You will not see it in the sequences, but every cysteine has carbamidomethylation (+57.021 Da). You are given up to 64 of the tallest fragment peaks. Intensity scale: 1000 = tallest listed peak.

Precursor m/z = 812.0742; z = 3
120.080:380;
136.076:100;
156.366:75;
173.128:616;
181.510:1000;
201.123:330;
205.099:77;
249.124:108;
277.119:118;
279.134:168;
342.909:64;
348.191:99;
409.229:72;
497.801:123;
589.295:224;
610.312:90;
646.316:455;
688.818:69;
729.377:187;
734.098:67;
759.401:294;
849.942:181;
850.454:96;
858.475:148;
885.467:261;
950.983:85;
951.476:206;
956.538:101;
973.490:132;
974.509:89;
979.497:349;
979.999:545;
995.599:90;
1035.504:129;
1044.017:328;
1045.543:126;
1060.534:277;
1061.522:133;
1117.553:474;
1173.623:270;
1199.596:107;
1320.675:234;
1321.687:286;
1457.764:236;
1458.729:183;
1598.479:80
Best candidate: SLFEGMAGAIHFLSDVLGPETSR
Posterior probability: 0.99
Elemental formula: C108H168N28O34S; Mass error: +0.4 ppm; Share of listed intensity explained: 68%; Bonds covered: 15 of 22; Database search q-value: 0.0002; Protein: LanC-like protein 2 (LANCL2, Q9NS86); Location: 416-438; Specificity: one end was not made by the enzyme
Annotation:
120.080 → imm. F
173.128 → a_2
201.123 → b_2
249.124 → internal FE-CO
277.119 → internal FE
348.191 → b_3
589.295 → y_5
646.316 → y_6
729.377 → y_13++
759.401 → y_7
849.942 → y_16++
858.475 → y_8
885.467 → y_17++
950.983 → y_18++
973.490 → y_9
979.497 → y_19++
979.999 → y_19++ isotope
1035.504 → y_20-NH3++
1044.017 → y_20++
1060.534 → y_10
1117.553 → y_21++
1173.623 → y_11
1320.675 → y_12
1321.687 → y_12 isotope
1457.764 → y_13

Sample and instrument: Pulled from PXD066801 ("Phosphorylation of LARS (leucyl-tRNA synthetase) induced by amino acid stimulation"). Taxon: Homo sapiens. Proteins were digested with trypsin. The mass spectrometer was Orbitrap Eclipse.